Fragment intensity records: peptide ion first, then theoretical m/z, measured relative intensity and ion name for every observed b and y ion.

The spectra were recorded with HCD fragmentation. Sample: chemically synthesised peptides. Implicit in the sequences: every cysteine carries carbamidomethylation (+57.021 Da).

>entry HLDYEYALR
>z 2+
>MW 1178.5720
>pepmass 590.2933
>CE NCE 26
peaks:
175.119,60 = y1+;
251.150,650 = b2+;
359.240,20 = y3+;
366.177,100 = b3+;
522.303,80 = y4+;
529.241,30 = b4+;
651.346,70 = y5+;
658.283,40 = b5+;
814.409,210 = y6+;
821.346,20 = b6+;
892.384,40 = b7+;
929.436,1000 = y7+;
1005.468,30 = b8+;
1042.520,420 = y8+
END

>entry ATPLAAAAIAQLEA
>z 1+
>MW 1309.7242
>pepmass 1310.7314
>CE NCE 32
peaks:
173.092,30 = b2+;
270.145,30 = b3+;
383.229,200 = b4+;
454.266,350 = b5+;
460.240,20 = y4+;
525.303,540 = b6+;
596.340,840 = b7+;
667.377,1000 = b8+;
780.461,370 = b9+;
851.499,160 = b10+;
979.557,50 = b11+;
1092.641,40 = b12+
END

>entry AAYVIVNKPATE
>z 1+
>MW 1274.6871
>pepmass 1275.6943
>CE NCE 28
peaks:
249.108,20 = y2+;
306.145,290 = b3+;
405.213,1000 = b4+;
417.198,250 = y4+;
518.297,920 = b5+;
545.293,300 = y5+;
617.366,420 = b6+;
659.336,270 = y6+;
731.409,110 = b7+;
758.404,150 = y7+;
859.504,100 = b8+;
871.488,70 = y8+;
956.556,40 = b9+;
970.557,30 = y9+;
1027.594,40 = b10+;
1128.641,60 = b11+;
1133.620,20 = y10+
END

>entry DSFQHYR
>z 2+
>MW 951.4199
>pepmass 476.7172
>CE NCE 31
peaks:
175.119,270 = y1+;
203.066,170 = b2+;
302.154,60 = y4++;
338.182,490 = y2+;
350.135,40 = b3+;
375.688,380 = y5++;
419.204,440 = y6++;
475.241,1000 = y3+;
478.193,20 = b4+;
603.300,820 = y4+;
615.252,50 = b5+;
750.368,370 = y5+;
778.315,10 = b6+;
837.400,20 = y6+
END